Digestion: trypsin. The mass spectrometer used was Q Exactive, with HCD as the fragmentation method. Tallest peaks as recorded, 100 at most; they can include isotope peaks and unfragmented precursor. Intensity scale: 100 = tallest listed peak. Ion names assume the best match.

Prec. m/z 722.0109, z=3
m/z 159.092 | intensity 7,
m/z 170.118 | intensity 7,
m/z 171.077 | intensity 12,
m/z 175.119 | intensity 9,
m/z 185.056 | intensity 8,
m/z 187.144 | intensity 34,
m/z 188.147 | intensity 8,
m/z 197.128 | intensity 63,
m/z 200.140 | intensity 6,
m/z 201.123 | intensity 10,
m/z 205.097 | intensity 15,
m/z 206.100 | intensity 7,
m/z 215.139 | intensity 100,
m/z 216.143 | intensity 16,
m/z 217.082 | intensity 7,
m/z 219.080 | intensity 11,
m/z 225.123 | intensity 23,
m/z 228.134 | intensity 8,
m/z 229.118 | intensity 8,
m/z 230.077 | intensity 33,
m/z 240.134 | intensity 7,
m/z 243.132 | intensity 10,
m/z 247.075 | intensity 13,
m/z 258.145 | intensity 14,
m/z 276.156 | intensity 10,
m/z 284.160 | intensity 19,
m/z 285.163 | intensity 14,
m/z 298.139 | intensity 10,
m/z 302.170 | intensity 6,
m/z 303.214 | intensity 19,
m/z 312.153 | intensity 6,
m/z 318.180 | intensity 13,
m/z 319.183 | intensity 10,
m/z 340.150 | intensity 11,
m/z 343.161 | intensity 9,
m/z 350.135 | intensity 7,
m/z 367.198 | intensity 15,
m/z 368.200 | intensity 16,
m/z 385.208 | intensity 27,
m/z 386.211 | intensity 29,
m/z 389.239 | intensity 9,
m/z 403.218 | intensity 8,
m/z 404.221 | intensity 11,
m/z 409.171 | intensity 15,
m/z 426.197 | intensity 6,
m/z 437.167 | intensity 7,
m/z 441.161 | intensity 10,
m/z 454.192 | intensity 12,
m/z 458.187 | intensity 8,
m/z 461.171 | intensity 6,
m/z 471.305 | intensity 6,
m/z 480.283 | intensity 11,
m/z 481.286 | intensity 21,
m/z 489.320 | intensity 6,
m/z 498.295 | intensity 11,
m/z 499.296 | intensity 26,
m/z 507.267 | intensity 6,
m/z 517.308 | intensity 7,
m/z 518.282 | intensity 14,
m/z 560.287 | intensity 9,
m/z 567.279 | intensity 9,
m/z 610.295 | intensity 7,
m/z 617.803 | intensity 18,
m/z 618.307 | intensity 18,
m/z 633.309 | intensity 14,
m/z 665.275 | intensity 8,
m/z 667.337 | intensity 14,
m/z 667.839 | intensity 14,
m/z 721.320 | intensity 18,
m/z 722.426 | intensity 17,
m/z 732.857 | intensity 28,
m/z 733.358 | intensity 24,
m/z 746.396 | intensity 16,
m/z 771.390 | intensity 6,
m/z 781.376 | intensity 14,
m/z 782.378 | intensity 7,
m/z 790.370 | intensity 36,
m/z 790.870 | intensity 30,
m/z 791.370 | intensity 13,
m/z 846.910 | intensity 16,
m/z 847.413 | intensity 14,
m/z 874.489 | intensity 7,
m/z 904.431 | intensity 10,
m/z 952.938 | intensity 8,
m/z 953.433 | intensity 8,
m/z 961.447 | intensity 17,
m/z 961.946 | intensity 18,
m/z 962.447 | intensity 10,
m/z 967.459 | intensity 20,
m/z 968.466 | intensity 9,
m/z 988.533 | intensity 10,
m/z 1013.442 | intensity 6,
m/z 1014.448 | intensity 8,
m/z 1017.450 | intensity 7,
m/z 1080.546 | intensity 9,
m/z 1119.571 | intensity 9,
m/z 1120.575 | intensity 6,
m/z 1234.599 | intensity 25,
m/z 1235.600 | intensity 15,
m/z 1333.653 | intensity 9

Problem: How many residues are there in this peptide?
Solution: Its length is 18 residues.

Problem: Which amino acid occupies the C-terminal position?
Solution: Lysine [K].

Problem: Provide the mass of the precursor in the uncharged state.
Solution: 2163.011 Da, i.e. (m/z − 1.00728) × 3.

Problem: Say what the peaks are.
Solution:
276.156 → y2+ +EK
389.239 → y3+ +L
518.282 → y4+ +E
633.309 → y5+ +D
746.396 → y6+ +L
874.489 → y7+ +K
988.533 → y8+ +N
1119.571 → y9+ +M
560.287 → y9++
1234.599 → y10+ +D
617.803 → y10++
667.337 → y11++ +V
732.857 → y12++ +M
790.370 → y13++ +D
846.910 → y14++ +L
961.447 → y16++ +DN
243.132 → b2+ +EI
258.145 → y2-H2O+
952.938 → y16-NH3++
225.123 → b2-H2O+
340.150 → b3-H2O+
454.192 → b4-H2O+
567.279 → b5-H2O+
215.139 → a2+
343.161 → IDN internal
458.187 → DNLD internal
461.171 → DMVD internal
216.143 → a2+ iso1
618.307 → y10++ iso1
667.839 → y11++ iso1
733.358 → y12++ iso1
790.870 → y13++ iso1
791.370 → y13++ iso2
847.413 → y14++ iso1
953.433 → y16-NH3++ iso1
961.946 → y16++ iso1
962.447 → y16++ iso2
1120.575 → y9+ iso1
1235.600 → y10+ iso1

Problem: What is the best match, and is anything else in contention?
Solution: EIDNLDMVDMNKLDELEK [firm]